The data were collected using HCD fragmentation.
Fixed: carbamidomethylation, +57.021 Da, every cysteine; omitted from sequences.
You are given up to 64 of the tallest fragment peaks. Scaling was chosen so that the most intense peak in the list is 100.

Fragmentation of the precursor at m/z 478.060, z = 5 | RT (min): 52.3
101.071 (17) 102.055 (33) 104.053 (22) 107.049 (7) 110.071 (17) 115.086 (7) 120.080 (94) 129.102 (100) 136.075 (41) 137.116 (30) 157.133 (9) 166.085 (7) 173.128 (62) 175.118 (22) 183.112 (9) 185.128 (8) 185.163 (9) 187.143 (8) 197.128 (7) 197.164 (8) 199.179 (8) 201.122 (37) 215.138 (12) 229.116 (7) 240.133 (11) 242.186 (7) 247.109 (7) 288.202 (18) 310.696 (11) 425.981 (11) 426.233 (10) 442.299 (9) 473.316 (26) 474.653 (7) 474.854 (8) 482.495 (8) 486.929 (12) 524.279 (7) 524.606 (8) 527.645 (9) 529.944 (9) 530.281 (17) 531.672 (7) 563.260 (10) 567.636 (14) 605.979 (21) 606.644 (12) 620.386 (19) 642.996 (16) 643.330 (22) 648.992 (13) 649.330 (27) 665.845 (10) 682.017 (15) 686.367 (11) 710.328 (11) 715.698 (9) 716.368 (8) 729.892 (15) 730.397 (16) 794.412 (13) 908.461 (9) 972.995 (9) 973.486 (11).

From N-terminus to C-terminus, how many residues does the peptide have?
Number of residues: 19.

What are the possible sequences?
KLTVEDLEKERDFYFGKLR
Probability correct: 0.99
Alternatives: none close

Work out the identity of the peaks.
102.055 -> Imm-E; 120.080 -> Imm-F; 136.075 -> Imm-Y; 175.118 -> y_1; 242.186 -> b_2; 288.202 -> y_2; 310.696 -> y_5^2; 442.299 -> b_4; 473.316 -> y_4; 474.653 -> prec-17^5; 474.854 -> prec-17^5 M+1; 486.929 -> y_11^3; 529.944 -> y_12^3; 530.281 -> y_12^3 M+1; 567.636 -> y_13^3; 605.979 -> y_14^3; 620.386 -> y_5; 648.992 -> y_15^3; 649.330 -> y_15^3 M+1; 665.845 -> y_10^2; 682.017 -> y_16^3; 686.367 -> b_6; 715.698 -> y_17^3; 729.892 -> y_11^2; 730.397 -> y_11^2 M+1; 794.412 -> y_12^2; 908.461 -> y_14^2; 972.995 -> y_15^2

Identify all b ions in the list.
b2, b4 and b6.

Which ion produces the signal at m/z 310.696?
The peak at m/z 310.696 is y_5^2: the last 5 residues (FGKLR), charge 2+.

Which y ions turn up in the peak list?
y1, y2, y4, y5, y10, y11, y12, y13, y14, y15, y16 and y17.

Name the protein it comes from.
Microtubule-associated protein RP/EB family member 1 (MAPRE1, Q15691), residues 204 to 222.